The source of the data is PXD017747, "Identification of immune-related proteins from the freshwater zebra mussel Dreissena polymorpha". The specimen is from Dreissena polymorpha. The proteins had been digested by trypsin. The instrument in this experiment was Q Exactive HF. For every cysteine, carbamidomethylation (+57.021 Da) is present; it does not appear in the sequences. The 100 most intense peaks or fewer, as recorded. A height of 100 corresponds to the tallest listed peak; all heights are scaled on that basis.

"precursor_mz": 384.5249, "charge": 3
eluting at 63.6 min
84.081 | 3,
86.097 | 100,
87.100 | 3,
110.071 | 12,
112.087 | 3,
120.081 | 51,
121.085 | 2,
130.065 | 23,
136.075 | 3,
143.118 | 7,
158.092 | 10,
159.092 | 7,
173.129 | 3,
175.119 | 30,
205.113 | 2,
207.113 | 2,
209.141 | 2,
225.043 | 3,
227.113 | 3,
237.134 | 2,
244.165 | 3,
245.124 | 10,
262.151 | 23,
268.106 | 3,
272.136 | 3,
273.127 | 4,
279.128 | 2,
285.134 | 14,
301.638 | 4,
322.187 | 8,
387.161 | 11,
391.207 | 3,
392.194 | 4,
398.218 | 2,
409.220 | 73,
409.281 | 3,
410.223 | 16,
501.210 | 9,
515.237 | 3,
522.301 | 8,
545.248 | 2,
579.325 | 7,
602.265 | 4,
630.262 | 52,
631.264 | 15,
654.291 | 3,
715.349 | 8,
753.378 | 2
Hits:
* N[+0.9840]RDWGIFSR (almost certain)
Chemical formula: C51H74N16O15; Calculated mass: 1150.5520 Da; Error: +0.8 ppm; Share of listed intensity explained: 77%; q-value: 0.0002
Annotation: imm(L/I) 86.097, y(3) 409.220, b(5) 630.262, imm(F) 120.081, y(1) 175.119, y(2) 262.151, y(3) 13C 410.223, b(5) 13C 631.264, b(3) 387.161, y(1)-NH3 158.092, y(2)-NH3 245.124, y(4) 522.301, imm(W) 159.092, y(5) 579.325, y(3)-NH3 392.194, a(5) 602.265, y(3)-H2O 391.207, b(2) 272.136, imm(L/I) 13C 87.100, imm(R-NH3) 112.087, int(RDWG) 515.237, y(3)²⁺ 205.113, imm(F) 13C 121.085